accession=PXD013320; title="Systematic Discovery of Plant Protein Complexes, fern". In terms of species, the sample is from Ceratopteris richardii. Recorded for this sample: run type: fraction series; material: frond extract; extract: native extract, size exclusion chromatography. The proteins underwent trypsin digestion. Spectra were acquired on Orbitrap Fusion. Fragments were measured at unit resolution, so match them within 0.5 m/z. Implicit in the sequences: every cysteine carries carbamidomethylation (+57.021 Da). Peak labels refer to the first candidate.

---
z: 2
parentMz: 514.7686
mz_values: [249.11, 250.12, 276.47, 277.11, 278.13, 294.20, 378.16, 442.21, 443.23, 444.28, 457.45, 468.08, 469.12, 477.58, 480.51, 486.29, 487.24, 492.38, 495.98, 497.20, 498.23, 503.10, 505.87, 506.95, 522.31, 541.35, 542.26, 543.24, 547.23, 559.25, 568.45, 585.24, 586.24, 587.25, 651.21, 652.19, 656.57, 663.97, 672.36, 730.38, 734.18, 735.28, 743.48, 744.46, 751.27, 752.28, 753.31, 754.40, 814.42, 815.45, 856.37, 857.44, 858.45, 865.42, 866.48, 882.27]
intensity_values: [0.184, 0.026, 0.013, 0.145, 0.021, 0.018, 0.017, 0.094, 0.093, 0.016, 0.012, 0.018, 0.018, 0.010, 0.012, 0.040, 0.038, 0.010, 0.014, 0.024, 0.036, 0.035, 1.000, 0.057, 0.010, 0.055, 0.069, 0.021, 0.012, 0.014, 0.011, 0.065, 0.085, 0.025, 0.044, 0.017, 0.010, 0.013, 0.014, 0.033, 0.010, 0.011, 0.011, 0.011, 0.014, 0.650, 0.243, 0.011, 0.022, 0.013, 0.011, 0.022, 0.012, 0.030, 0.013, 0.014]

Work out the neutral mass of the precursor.
Computed: 1027.523 Da. Method: (m/z − 1.00728) × 2.

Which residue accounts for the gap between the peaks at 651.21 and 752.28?
The distance between the peaks is 101.07, which fits the residue mass of threonine (T), 101.05.

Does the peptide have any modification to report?
No, there is none to report.

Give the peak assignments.
651.21 -> y5, 752.28 -> y6, 865.42 -> y7, 277.11 -> b2, 249.11 -> a2, 505.87 -> prec-H2O²⁺, 652.19 -> y5 isotope, 753.31 -> y6 isotope, 866.48 -> y7 isotope

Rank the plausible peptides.
YLTEEVFK 99%